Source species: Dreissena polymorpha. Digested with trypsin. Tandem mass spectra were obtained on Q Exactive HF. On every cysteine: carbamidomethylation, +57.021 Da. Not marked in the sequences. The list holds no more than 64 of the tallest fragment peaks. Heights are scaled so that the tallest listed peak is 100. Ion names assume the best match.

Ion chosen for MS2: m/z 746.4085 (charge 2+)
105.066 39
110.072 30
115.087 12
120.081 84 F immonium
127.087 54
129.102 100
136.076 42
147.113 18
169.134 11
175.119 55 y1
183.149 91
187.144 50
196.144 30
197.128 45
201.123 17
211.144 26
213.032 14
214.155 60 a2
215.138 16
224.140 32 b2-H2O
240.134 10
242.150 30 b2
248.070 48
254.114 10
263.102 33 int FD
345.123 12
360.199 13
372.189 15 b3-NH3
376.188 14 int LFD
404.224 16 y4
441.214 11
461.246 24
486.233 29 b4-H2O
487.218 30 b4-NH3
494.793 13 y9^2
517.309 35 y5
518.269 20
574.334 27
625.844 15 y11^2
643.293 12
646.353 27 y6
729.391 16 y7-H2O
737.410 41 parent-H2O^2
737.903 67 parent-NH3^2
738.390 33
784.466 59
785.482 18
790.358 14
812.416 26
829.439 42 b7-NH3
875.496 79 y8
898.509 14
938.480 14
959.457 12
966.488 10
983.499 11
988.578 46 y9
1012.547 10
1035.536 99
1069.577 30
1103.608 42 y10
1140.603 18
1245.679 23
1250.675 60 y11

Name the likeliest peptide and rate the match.
QLFDLKTELGTAR (0.90)
Looks chimeric with: SCPIPTVSEEFVK [z=2] - 147.113 is y1 | 248.070 is b2 | 345.123 is b3 | 938.480 is y8 | 1035.536 is y9 | 1245.679 is y11